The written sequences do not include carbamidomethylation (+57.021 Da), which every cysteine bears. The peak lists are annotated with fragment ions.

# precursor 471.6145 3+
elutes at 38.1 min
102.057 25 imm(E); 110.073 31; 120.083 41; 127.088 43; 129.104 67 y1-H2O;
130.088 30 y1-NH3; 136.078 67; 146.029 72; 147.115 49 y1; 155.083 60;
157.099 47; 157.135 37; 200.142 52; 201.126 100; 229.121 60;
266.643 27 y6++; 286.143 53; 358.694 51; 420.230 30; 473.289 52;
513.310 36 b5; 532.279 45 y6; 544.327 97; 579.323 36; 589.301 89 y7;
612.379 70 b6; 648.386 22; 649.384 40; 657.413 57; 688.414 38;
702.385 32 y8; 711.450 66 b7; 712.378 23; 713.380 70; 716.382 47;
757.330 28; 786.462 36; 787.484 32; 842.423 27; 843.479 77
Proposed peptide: KGEVVVVIGPSGSGK (prob. 0.90)
Mods: none
Monoisotopic mass: 1411.8035 Da
Precursor error: +12.9 ppm
Cleavages seen: 6 of 14
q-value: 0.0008
Observed mass: 1411.822 Da
Probably mixed in: VGELAANIR (2+, m/z 471.78): b2 157.099, b3 286.143, y4 473.289, y5 544.327, y6 657.413, y7 786.462, y8 843.479

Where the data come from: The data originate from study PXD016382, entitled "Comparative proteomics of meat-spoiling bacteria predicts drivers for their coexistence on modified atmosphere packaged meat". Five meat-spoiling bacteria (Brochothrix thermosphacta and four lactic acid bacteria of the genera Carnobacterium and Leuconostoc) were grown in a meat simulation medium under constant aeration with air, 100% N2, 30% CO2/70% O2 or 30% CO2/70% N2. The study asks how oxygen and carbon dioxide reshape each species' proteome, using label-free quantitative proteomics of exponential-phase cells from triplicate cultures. Sample details: material: bacterial cells; medium: meat simulation medium; time: exponential growth phase. For digestion, trypsin was used. Instrument: Q Exactive HF-X; fragmentation: HCD.